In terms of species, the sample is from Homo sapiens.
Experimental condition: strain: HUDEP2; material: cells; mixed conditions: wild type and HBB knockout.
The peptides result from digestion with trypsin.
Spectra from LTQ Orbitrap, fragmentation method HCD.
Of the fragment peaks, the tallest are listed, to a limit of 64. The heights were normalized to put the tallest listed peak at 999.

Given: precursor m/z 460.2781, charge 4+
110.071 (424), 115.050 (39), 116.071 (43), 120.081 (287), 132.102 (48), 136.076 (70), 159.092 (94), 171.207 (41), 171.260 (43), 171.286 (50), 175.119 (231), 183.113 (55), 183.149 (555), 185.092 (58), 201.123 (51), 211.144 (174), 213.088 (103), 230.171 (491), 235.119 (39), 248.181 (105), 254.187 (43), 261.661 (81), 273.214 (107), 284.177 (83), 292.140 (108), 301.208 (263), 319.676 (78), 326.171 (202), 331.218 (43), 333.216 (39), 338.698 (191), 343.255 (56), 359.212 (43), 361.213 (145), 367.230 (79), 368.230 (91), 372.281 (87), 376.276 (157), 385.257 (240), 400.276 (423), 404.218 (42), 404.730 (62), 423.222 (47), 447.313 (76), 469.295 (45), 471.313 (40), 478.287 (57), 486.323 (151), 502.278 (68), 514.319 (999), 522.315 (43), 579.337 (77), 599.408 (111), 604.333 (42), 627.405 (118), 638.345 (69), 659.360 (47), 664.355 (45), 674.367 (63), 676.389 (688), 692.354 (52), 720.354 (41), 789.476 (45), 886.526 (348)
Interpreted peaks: 514.319 b(3), 676.389 y(6), 183.149 int. IP-CO, 230.171 whole tag, 110.071 imm. H, 400.276 b(2), 886.526 y(8), 301.208 b(1), 385.257 y(3), 175.119 y(1), 326.171 int. PLD, 338.698 y(6)++, 211.144 int. IP, 486.323 a(3), 627.405 b(4), 599.408 a(4), 292.140 int. PGH, 273.214 a(1), 213.088 int. DP, 368.230 y(3)-NH3, 372.281 a(2), 261.661 y(4)++, 579.337 y(5), 502.278 int. PLPGH, 185.092 int. DP-CO, 423.222 int. PLDP, 659.360 y(6)-NH3, 789.476 y(7), 522.315 y(4), 235.119 int. HP
Possible peptides:
#1 [TMT6plex]-AVNIPLDPLPGHPLR	0.99
Chemical formula: C82[13C]4H141N22[15N]O21
Share of listed intensity explained: 74%
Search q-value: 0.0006